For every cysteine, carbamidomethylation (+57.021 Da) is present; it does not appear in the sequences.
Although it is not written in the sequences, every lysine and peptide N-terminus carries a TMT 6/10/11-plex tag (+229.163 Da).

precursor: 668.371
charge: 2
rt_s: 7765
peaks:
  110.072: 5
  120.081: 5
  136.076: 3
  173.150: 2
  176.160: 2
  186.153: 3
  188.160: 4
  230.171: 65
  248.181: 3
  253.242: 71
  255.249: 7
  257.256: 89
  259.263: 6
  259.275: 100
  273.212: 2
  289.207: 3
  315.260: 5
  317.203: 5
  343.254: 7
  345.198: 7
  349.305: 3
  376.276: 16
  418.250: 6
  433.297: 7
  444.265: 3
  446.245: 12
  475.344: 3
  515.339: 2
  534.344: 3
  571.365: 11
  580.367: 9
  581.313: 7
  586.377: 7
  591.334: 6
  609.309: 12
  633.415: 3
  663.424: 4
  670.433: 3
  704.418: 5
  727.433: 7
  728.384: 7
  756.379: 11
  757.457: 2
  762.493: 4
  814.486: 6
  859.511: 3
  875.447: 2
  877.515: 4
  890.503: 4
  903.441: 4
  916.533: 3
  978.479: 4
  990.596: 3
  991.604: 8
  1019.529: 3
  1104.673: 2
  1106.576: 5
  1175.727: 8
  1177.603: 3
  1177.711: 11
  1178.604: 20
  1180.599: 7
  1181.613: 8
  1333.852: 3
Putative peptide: SEYFFGK (prob. 0.99)
Formula: C59[13C]8H96N10[15N]2O16 | Intensity explained: 28% | Bond coverage: 6 of 6 | Organism: Mytilus galloprovincialis
Identified fragments: 120.081 [immonium F]; 136.076 [immonium Y]; 230.171 [whole tag]; 289.207 [a1]; 317.203 [b1]; 376.276 [y1]; 418.250 [a2]; 433.297 [y2]; 446.245 [b2]; 580.367 [y3]; 581.313 [a3]; 609.309 [b3]; 727.433 [y4]; 728.384 [a4]; 756.379 [b4]; 875.447 [a5]; 890.503 [y5]; 903.441 [b5]
Probable co-eluting peptide: ILDVSTVK (2+, m/z 666.93): 475.344 [y2]; 571.365 [b3]; 663.424 [y4]; 670.433 [b4]; 762.493 [y5]; 877.515 [y6]

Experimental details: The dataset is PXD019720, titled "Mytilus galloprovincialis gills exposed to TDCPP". Organism: Mytilus galloprovincialis. The sample: run type: fraction series; material: gills; mixed conditions: control, solvent control (acetone) and TDCPP 10 µg/L at 7 and 28 days; extract: high pH reversed-phase peptide fraction; fraction: fraction 6. Cleaved with trypsin. Acquisition instrument: LTQ Orbitrap Elite.